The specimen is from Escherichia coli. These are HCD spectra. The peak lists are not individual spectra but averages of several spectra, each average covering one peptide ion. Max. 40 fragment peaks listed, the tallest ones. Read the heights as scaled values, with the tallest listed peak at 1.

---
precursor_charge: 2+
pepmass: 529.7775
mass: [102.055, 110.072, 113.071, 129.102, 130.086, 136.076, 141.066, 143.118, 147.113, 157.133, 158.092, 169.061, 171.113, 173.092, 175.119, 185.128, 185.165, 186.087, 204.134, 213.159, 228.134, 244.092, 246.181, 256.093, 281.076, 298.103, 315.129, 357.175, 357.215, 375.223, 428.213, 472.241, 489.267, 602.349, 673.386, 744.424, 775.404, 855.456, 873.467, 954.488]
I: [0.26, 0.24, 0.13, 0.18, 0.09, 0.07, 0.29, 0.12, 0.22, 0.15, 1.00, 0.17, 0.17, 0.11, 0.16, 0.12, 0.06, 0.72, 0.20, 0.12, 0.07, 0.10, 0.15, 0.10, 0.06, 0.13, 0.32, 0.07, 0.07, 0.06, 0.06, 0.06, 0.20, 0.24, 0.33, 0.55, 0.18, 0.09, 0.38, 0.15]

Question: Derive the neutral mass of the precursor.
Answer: In daltons, 1057.540, from (m/z − 1.00728) × 2.

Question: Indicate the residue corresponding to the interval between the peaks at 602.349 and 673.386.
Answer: With a residue mass of 71.037, alanine (A) matches the gap of 71.037.

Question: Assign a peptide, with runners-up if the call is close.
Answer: NAEAALNEVK (0.99)

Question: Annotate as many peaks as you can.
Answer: 102.06 -> immonium E | 129.10 -> y1-H2O | 130.09 -> y1-NH3 | 147.11 -> y1 | 157.13 -> internal AL-CO | 158.09 -> a2 | 169.06 -> b2-NH3 | 185.13 -> internal AL | 186.09 -> b2 | 228.13 -> internal LN | 244.09 -> internal NE | 246.18 -> y2 | 298.10 -> b3-NH3 | 315.13 -> b3 | 357.18 -> internal LNE | 357.22 -> y3-H2O | 375.22 -> y3 | 428.21 -> internal ALNE | 472.24 -> y4-NH3 | 489.27 -> y4 | 602.35 -> y5 | 673.39 -> y6 | 744.42 -> y7 | 855.46 -> y8-H2O | 873.47 -> y8

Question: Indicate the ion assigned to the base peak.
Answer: Peak m/z 158.092 -> a2: the first 2 residues (NA), charge 1+, minus CO.